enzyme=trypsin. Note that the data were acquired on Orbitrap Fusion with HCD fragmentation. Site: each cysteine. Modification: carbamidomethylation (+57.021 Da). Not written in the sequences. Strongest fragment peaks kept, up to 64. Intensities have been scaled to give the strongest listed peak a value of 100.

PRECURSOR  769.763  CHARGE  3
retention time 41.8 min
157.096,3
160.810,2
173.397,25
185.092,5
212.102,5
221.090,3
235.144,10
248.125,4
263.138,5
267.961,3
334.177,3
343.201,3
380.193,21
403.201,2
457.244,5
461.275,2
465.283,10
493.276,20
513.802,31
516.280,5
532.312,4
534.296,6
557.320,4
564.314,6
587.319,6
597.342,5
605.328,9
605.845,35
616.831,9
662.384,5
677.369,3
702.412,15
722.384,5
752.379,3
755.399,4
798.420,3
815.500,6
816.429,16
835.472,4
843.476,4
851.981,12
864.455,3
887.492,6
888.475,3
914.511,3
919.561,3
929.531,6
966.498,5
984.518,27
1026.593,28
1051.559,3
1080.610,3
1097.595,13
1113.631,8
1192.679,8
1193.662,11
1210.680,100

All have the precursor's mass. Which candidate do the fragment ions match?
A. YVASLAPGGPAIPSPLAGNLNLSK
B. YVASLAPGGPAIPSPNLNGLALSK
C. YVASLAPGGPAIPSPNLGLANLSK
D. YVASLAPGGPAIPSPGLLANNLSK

C (YVASLAPGGPAIPSPNLGLANLSK). Matched ions (b and y): 19 for A, 20 for B, 22 for C and 19 for D.

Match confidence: 99%
Fragment annotation:
157.10 int. PS-CO
185.09 int. PS
212.10 int. PN
235.14 a2
263.14 b2
334.18 b3
343.20 y7-NH3^2+
380.19 int. PGGPA
403.20 b4-H2O
461.28 y4
465.28 y9^2+
493.28 int. PGGPAI
513.80 y10^2+
516.28 b5-H2O
532.31 y5
534.30 b5
557.32 y11^2+
587.32 b6-H2O
605.33 b6
605.85 y12^2+
662.38 y13^2+
702.41 y7
798.42 b9-H2O
815.50 y8
816.43 b9
843.48 y18-NH3^2+
851.98 y18^2+
887.49 y19^2+
929.53 y9
966.50 b11-H2O
984.52 b11
1026.59 y10
1097.60 b12
1113.63 y11
1192.68 y12-H2O
1193.66 y12-NH3
1210.68 y12